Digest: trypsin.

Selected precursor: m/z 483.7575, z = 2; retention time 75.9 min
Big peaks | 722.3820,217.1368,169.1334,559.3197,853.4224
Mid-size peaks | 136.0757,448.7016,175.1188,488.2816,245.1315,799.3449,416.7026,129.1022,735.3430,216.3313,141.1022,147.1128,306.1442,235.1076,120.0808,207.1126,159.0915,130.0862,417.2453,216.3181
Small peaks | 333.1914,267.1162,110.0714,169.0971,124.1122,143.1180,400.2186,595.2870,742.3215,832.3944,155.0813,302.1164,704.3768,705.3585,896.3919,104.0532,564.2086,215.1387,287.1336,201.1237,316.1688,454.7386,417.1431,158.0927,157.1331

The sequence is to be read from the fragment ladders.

Precursor at m/z 483.7575 and 2+, hence neutral mass 965.500 Da.

The y series goes from the C-terminus, and its starting value is water plus a proton (19.018):
y1 175.1188: +156.1010 = R
y3 417.2453: +242.1265 = a gap consistent with E + L/I, or K + N
y4 488.2816: +71.0363 = A
y5 559.3197: +71.0381 = A
y6 722.3820: +163.0623 = Y
y7 853.4224: +131.0404 = M
Taking the last y ion from MH+ leaves 113.09 = L/I

Combined: LMYAA<242.1265>R. These steps give only the mass of each gap. Read L as L or I.

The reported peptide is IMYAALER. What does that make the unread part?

242.1265 = LE (calculated 242.127)
Peptide mass: 965.500 Da (calculated).

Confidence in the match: 99%
Identified fragments:
| m/z | ion |
|---|---|
| 175.1188 | y_1 |
| 417.2453 | y_3 |
| 488.2816 | y_4 |
| 559.3197 | y_5 |
| 722.3820 | y_6 |
| 853.4224 | y_7 |
| 245.1315 | b_2 |
| 158.0927 | y_1-17 |
| 287.1336 | y_2-17 |
| 400.2186 | y_3-17 |
| 704.3768 | y_6-18 |
| 705.3585 | y_6-17 |
| 217.1368 | a_2 |
| 207.1126 | int. YA-28 |
| 235.1076 | int. YA |
| 306.1442 | int. YAA |
| 104.0532 | imm M |
| 136.0757 | imm Y |